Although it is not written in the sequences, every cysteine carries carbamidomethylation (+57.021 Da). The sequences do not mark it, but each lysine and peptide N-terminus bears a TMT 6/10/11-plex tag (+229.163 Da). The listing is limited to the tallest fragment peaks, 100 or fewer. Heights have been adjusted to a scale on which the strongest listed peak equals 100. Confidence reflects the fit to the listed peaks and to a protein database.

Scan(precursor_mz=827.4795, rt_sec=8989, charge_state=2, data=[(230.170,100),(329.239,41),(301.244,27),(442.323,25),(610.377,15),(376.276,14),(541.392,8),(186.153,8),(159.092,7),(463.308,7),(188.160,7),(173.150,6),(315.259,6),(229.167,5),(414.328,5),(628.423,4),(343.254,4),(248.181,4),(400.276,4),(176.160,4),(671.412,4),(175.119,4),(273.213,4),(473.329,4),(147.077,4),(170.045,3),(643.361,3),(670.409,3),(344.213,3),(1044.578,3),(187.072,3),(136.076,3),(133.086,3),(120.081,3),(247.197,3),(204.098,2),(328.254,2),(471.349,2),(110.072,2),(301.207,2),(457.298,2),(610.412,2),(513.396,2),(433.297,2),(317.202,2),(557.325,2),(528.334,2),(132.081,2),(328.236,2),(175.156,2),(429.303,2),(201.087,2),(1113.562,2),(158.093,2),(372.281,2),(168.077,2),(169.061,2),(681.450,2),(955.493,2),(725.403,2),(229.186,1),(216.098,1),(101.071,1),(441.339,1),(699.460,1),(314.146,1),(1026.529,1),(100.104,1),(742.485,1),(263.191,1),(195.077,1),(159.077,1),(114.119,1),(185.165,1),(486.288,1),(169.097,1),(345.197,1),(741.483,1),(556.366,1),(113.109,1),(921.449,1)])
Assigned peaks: {"immonium F": 120.08, "tag ion": 230.17, "a1": 301.24, "b1": 329.24, "y1": 376.28, "a2": 414.33, "b2": 442.32, "y2": 463.31, "a3": 513.40, "b3": 541.39, "y3": 610.38, "b4-H2O": 610.41, "b4": 628.42, "b5-H2O": 681.45, "b5": 699.46, "y4": 725.40, "y6": 955.49, "y7": 1026.53, "b8": 1044.58, "y8": 1113.56}
Assignment: VIVSAETDFSK
Confidence: 99%
Modifications: only the fixed ones
Share of listed intensity explained: 63%
Bond coverage: 9 of 10
From protein: Large ribosomal subunit protein eL22 (EMIHUDRAFT_416466, R1DP62)
Protein positions: 64-74
Protein's organism: Emiliania huxleyi
Neutral mass: 1652.944 Da
Residues the ladder does not order: E6-T7

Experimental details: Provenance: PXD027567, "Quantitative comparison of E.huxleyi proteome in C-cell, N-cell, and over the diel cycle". Taxonomy: Emiliania huxleyi. Enzyme used for proteolysis: trypsin. Which instrument and fragmentation? Q Exactive HF and HCD.